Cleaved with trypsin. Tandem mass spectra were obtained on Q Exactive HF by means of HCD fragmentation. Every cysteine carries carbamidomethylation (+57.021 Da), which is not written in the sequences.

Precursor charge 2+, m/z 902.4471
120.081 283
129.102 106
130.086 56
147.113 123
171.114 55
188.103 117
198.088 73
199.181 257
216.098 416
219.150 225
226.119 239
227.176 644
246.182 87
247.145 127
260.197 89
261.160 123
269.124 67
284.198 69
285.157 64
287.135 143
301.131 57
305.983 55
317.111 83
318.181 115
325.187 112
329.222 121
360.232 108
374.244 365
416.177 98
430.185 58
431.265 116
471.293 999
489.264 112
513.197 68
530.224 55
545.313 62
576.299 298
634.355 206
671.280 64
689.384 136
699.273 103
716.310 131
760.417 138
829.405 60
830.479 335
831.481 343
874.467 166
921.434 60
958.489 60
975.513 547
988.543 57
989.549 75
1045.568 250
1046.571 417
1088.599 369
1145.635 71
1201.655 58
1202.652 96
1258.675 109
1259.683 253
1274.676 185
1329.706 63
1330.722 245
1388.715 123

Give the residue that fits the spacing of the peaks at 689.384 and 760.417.
The gap equals 71.033 and corresponds to alanine (A), which has a residue mass of 71.037.

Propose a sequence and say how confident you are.
NTAENWITNALSNDIK
Est. probability: 99%

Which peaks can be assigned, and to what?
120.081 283 ?
129.102 106 y1-H2O
130.086 56 y1-NH3
147.113 123 y1
171.114 55 ?
188.103 117 a2
198.088 73 b2-H2O
199.181 257 ?
216.098 416 b2
219.150 225 ?
226.119 239 ?
227.176 644 ?
246.182 87 ?
247.145 127 ?
260.197 89 y2
261.160 123 ?
269.124 67 b3-H2O
284.198 69 ?
285.157 64 ?
287.135 143 b3
301.131 57 ?
305.983 55 ?
317.111 83 internal SND
318.181 115 ?
325.187 112 ?
329.222 121 ?
360.232 108 ?
374.244 365 ?
416.177 98 b4
430.185 58 ?
431.265 116 ?
471.293 999 ?
489.264 112 y4
513.197 68 b5-NH3
530.224 55 b5
545.313 62 ?
576.299 298 y5
634.355 206 ?
671.280 64 ?
689.384 136 y6
699.273 103 b6-NH3
716.310 131 b6
760.417 138 y7
829.405 60 ?
830.479 335 ?
831.481 343 ?
874.467 166 y8
921.434 60 ?
958.489 60 y9-NH3
975.513 547 y9
988.543 57 ?
989.549 75 ?
1045.568 250 ?
1046.571 417 ?
1088.599 369 y10
1145.635 71 ?
1201.655 58 ?
1202.652 96 ?
1258.675 109 ?
1259.683 253 ?
1274.676 185 y11
1329.706 63 ?
1330.722 245 ?
1388.715 123 y12
Further peaks fit a co-eluting peptide: ILFVAGGVGSAPVYPQVK [z=2] - b2 227.176, y2 246.182, b3 374.244, y4 471.293, y5 634.355, y7 830.479, y9 988.543, y10 1045.568, y12 1201.655, y13 1258.675